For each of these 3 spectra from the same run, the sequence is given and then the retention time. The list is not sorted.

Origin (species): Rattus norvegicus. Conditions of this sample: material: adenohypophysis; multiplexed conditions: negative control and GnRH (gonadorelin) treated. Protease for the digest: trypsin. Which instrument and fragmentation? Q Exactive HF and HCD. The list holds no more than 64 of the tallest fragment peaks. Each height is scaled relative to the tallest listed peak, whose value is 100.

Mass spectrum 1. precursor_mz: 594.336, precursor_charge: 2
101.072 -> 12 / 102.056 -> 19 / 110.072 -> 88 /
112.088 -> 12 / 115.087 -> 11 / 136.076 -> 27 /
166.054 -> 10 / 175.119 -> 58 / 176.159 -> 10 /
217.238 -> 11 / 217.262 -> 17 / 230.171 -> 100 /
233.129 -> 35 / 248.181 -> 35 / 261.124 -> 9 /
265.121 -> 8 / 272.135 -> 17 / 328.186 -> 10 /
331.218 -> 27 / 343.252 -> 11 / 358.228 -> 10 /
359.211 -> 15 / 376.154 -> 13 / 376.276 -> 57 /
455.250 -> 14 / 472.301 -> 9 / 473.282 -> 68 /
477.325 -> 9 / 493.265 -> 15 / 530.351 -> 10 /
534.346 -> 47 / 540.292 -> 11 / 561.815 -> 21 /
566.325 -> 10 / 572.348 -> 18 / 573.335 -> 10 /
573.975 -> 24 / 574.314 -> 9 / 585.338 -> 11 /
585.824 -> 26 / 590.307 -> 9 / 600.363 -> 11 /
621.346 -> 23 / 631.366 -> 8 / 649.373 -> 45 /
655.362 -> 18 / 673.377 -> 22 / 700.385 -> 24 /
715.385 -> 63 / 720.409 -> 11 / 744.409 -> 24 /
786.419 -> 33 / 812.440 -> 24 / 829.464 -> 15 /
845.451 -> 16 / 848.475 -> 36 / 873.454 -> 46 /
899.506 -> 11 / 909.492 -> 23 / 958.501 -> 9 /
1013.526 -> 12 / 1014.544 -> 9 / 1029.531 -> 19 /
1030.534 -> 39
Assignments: 175.119 y1 +R, 473.282 y4 +AIN, 829.464 y7 +IQD, 359.211 b1 +(+229.16)-Q(+0.98), 472.301 b2 +I, 600.363 b3 +Q, 715.385 b4 +D, 786.419 b5 +A, 899.506 b6 +I, 1013.526 b7 +N, 272.135 y2-NH3, 812.440 y7-NH3, 331.218 a1, 585.338 precursor-H2O++, 585.824 precursor-NH3++, 101.072 Imm-Q, 112.088 Imm-R-NH3, 230.171 tag ion
Putative peptide: (+229.16)-Q(+0.98)IQDAINR 0.98
RT (min): 23.0

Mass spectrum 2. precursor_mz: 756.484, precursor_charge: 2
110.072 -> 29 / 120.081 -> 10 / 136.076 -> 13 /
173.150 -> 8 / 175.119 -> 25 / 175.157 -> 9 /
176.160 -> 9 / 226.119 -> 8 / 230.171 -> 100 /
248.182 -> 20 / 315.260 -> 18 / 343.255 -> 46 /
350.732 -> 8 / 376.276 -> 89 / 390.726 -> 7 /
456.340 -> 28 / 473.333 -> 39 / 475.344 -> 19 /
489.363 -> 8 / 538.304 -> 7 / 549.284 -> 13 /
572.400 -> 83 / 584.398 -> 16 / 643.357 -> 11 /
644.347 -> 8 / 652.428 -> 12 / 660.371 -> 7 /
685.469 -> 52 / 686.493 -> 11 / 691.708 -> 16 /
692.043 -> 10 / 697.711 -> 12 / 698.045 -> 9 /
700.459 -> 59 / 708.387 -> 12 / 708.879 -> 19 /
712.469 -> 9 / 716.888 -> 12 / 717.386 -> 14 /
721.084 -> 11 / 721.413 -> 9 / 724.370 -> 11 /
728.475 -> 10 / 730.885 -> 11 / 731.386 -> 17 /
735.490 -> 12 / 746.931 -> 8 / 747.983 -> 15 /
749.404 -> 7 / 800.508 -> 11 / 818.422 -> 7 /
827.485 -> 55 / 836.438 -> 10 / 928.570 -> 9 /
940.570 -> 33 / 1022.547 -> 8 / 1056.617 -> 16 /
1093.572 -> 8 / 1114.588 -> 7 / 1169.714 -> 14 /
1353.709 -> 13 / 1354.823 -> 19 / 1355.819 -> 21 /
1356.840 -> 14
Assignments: 376.276 y1 +K(+229.16), 475.344 y2 +V, 572.400 y3 +P, 800.508 y5 +DI, 928.570 y6 +Q, 1056.617 y7 +Q, 1169.714 y8 +I, 343.255 b1 +(+229.16)-I, 456.340 b2 +I, 584.398 b3 +Q, 827.485 b5 +QD, 940.570 b6 +I, 315.260 a1, 230.171 tag ion
Putative peptide: (+229.16)-IIQQDIPVK(+229.16) 0.99
RT (min): 41.6

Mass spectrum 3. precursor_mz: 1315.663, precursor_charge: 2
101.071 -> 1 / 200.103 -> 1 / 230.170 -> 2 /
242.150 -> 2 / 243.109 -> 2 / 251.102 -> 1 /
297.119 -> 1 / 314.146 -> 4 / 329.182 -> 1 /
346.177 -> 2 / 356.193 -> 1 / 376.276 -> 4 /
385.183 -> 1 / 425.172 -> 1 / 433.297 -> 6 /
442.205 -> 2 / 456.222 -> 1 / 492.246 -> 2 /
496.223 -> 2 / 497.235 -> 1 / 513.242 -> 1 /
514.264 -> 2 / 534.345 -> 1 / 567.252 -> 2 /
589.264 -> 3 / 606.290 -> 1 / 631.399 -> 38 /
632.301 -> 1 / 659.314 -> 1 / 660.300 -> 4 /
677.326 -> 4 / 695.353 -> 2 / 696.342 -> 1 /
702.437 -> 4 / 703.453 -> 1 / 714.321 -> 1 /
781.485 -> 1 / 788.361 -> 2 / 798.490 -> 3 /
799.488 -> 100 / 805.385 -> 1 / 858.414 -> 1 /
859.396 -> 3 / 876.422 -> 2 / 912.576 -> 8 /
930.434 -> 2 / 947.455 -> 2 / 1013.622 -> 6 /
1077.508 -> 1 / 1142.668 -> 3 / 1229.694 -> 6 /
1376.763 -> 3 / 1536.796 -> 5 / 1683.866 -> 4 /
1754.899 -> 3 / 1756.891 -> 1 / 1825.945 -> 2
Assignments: 376.276 y1 +K(+229.16), 433.297 y2 +G, 534.345 y3 +T, 631.399 y4 +P, 702.437 y5 +A, 799.488 y6 +P, 912.576 y7 +I, 1013.622 y8 +T, 1142.668 y9 +E, 1229.694 y10 +S, 1376.763 y11 +F, 1536.796 y12 +C(+57.02), 1683.866 y13 +F, 1754.899 y14 +A, 1825.945 y15 +A, 251.102 b2 +YS, 492.246 b4 +IQ, 606.290 b5 +N, 677.326 b6 +A, 805.385 b7 +Q, 876.422 b8 +A, 947.455 b9 +A, 781.485 y6-H2O, 346.177 b3-H2O, 589.264 b5-NH3, 659.314 b6-H2O, 660.300 b6-NH3, 788.361 b7-NH3, 858.414 b8-H2O, 859.396 b8-NH3, 930.434 b9-NH3, 1077.508 b10-NH3, 200.103 AQ internal, 242.150 IQ internal, 243.109 QN internal, 314.146 QNA internal, 329.182 SIQ internal, 356.193 IQN internal, 385.183 NAQA internal, 442.205 QNAQ internal, 101.071 Imm-Q, 230.170 tag ion
Putative peptide: YSIQNAQAAFC(+57.02)FSETIPAPTGK(+229.16) 0.99
RT (min): 47.5